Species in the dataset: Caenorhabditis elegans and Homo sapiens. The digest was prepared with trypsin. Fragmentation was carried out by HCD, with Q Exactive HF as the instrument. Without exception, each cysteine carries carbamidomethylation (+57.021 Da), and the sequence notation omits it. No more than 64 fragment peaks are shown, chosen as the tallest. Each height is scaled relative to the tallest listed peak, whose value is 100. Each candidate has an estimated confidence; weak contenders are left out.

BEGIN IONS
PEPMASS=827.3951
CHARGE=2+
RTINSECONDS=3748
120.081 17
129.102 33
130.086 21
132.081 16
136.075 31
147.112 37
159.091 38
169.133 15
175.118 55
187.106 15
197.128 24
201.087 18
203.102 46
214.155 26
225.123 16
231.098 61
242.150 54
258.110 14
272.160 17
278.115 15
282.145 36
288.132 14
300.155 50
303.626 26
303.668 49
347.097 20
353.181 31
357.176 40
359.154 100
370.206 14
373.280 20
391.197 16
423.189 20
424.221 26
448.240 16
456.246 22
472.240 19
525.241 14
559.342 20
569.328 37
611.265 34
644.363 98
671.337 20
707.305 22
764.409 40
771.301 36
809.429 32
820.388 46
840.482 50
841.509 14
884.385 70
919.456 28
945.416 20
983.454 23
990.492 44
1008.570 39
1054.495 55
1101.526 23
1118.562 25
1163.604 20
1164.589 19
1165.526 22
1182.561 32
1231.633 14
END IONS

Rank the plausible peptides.
1. TEQLQAVLCSTM(ox)EK [high, 99%]

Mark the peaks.
129.102 -> y1-H2O, 130.086 -> y1-NH3, 147.112 -> y1, 203.102 -> a2, 231.098 -> b2, 359.154 -> b3, 370.206 -> internal QLQ, 423.189 -> y3, 472.240 -> b4, 611.265 -> y5, 671.337 -> b6, 707.305 -> y6-CH4SO, 771.301 -> y6, 820.388 -> y7-CH4SO, 884.385 -> y7, 919.456 -> y8-CH4SO, 983.454 -> y8, 990.492 -> y9-CH4SO, 1054.495 -> y9, 1165.526 -> y10-NH3, 1182.561 -> y10, 1231.633 -> y11-CH4SO

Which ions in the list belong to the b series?
b2, b3, b4 and b6.

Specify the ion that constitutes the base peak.
The annotation at m/z 359.154 is b3, which stands for the first 3 residues (TEQ), charge 1+.